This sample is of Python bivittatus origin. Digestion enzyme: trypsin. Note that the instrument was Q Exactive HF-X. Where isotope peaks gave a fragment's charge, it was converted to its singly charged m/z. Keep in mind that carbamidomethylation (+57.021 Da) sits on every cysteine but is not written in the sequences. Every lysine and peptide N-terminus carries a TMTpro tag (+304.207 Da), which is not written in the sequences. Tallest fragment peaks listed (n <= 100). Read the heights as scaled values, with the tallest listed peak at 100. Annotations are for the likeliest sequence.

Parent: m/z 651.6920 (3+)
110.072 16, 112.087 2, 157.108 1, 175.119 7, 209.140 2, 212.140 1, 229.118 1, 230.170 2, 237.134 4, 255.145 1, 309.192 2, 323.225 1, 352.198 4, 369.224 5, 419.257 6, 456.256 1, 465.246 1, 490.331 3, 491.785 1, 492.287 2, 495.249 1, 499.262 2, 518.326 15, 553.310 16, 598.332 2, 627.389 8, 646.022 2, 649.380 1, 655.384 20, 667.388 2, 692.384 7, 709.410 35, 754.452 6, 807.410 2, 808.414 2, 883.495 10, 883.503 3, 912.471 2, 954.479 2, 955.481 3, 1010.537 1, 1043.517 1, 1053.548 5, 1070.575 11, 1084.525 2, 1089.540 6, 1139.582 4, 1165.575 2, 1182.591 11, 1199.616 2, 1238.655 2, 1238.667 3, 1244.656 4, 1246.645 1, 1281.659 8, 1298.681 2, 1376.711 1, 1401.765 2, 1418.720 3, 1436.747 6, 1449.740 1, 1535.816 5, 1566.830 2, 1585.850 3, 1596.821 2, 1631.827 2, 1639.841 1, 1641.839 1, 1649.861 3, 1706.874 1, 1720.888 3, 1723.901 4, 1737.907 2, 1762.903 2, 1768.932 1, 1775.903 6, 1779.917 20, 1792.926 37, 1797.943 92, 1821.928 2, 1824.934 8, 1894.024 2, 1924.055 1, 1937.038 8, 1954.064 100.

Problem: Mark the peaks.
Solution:
ion	m/z
y1 +R	175.119
y3 +PP	369.224
y4 +S	456.256
y5 +P	553.310
y6 +R	709.410
y9 +VFD	1070.575
y10 +E	1199.616
y11 +V	1298.681
b1 +N	419.257
b2 +V	518.326
b3 +H	655.384
b4 +V	754.452
b5 +E	883.495
b6^2 +V	491.785
b8 +FD	1244.656
y1-H2O	157.108
y2-NH3	255.145
y3-NH3	352.198
y6-NH3	692.384
y7-NH3	807.410
y8-NH3	954.479
y9-NH3	1053.548
y10-NH3	1182.591
y11-NH3	1281.659
y12-NH3	1418.720
b11-H2O	1566.830
a2	490.331
a3	627.389
p-NH3^3	646.022
int VHVE	465.246
imm H	110.072
imm R-NH3	112.087
b6^2 M+1	492.287
y7-NH3 M+1	808.414

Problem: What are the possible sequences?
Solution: NVHVEVFDRPSPPR
Est. probability: 0.99

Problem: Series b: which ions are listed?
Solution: b1, b2, b3, b4, b5, b6 and b8.

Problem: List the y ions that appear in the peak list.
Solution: y1, y3, y4, y5, y6, y9, y10 and y11.

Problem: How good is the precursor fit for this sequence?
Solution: By calculation the m/z is 651.6924, which means an error of -0.6 ppm.

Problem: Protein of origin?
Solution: Titin (TTN, A0A9F5I8Y1), residues 14785 to 14798.